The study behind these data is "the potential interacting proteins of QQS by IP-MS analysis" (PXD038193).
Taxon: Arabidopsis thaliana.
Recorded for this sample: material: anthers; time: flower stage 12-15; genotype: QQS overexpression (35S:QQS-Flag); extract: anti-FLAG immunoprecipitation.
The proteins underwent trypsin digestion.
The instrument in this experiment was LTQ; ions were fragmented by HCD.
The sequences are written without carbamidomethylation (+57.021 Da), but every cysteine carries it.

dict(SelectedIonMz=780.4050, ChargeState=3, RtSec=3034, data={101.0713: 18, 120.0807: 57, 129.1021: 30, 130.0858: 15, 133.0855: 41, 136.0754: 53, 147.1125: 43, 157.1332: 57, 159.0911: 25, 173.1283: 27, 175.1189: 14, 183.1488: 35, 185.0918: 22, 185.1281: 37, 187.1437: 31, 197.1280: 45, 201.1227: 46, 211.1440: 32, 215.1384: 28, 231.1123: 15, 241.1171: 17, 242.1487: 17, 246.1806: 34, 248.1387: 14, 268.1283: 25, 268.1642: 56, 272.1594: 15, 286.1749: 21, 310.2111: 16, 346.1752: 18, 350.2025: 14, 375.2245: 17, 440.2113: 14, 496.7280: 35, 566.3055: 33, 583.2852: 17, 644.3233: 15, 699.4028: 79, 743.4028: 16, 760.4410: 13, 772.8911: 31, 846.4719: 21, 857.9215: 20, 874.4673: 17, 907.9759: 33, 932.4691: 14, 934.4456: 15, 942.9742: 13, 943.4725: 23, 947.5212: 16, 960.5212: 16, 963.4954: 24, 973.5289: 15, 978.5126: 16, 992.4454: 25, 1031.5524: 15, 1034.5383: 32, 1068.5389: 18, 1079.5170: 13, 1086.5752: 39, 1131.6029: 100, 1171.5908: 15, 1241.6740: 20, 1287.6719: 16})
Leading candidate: LSSYGCQITVVPSTFPAAEALK [highly likely, 90%]
Monoisotopic mass: 2338.1879 Da; Mass error: +2.3 ppm; Explained intensity: 37%; Bonds covered: 6 of 21; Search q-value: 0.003; Residues the ladder does not order: L1-S2, S3-V11, P12-S13, P16-L21
Assigned peaks: 101.0713 is Q immonium | 120.0807 is F immonium | 129.1021 is y1-H2O | 130.0858 is y1-NH3 | 136.0754 is Y immonium | 147.1125 is y1 | 173.1283 is a2 | 201.1227 is b2 | 346.1752 is TFP internal | 350.2025 is y7²⁺ | 440.2113 is PAAEA internal | 566.3055 is y11²⁺ | 699.4028 is y7 | 846.4719 is y8 | 907.9759 is y17-NH3²⁺ | 947.5212 is y9 | 992.4454 is b9-H2O | 1131.6029 is y11